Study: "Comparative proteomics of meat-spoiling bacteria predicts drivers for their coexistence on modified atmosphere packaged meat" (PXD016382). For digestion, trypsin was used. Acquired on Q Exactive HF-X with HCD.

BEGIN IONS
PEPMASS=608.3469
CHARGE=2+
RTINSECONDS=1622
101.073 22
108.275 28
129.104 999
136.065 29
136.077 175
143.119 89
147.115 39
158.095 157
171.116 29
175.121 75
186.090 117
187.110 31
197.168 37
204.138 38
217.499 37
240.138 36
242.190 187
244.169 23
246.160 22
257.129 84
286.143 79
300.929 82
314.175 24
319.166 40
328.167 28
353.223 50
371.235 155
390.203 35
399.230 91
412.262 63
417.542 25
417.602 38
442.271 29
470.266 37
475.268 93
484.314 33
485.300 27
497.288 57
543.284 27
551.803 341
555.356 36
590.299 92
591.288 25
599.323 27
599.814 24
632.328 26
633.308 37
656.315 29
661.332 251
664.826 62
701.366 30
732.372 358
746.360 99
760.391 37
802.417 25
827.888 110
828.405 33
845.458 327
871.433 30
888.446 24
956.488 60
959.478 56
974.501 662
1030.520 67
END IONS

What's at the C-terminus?
R, that is, arginine.

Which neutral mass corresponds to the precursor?
1214.679 Da, from (m/z − 1.00728) × 2.

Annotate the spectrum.
175.121 y1; 246.160 y2; 475.268 y4; 590.299 y5; 661.332 y6; 732.372 y7; 845.458 y8; 974.501 y9; 551.803 y10++; 242.190 b2; 371.235 b3; 484.314 b4; 555.356 b5; 158.095 y1-NH3; 956.488 y9-H2O; 543.284 y10-NH3++; 353.223 b3-H2O; 314.175 internal ELA; 442.271 internal KELA; 101.073 Imm-Q

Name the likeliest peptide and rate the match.
IKELAADQTAR (99%)